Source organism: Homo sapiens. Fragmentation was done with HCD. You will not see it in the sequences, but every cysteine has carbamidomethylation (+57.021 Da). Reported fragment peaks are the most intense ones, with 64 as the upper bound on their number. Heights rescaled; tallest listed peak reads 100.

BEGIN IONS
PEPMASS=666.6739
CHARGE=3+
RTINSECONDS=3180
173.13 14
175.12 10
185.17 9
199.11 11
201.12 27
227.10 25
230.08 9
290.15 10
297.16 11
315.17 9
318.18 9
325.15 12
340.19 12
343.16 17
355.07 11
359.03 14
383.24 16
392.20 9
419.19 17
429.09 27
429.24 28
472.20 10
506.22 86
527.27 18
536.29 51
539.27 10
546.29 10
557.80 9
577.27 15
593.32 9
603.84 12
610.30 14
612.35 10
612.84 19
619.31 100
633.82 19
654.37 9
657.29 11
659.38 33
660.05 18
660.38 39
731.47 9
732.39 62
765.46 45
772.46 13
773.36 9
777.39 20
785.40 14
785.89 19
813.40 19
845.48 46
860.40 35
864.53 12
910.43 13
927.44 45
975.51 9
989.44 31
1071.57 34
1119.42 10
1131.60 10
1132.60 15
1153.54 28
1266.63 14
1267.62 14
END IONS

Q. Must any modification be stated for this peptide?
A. No modifications to list.

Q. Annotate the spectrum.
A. 175.12 = y1+, 290.15 = y2+, 419.19 = y3+, 506.22 = y4+, 619.31 = y5+, 732.39 = y6+, 845.48 = y7+, 1071.57 = y9+, 536.29 = y9++, 593.32 = y10++, 785.40 = y14++, 201.12 = b2+, 429.24 = b4+, 813.40 = b8+, 927.44 = b9+, 1153.54 = b11+, 1266.63 = b12+, 173.13 = a2+, 199.11 = internal PE-CO, 227.10 = internal PE, 340.19 = internal PEL, 785.89 = y14++ iso1, 1267.62 = b12+ iso1

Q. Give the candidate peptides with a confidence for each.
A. VTLDPDTANPELILSEDR
Probability correct: 99%

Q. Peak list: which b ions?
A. b2, b4, b8, b9, b11 and b12.

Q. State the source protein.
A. E3 ubiquitin-protein ligase TRIM11 (TRIM11, Q96F44), residues 289 to 306.

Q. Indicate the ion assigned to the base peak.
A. At m/z 619.31: y5+, corresponding to the last 5 residues (LSEDR), charge 1+.

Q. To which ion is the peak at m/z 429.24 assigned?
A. For m/z 429.24, the assignment is b4+: the first 4 residues (VTLD), charge 1+.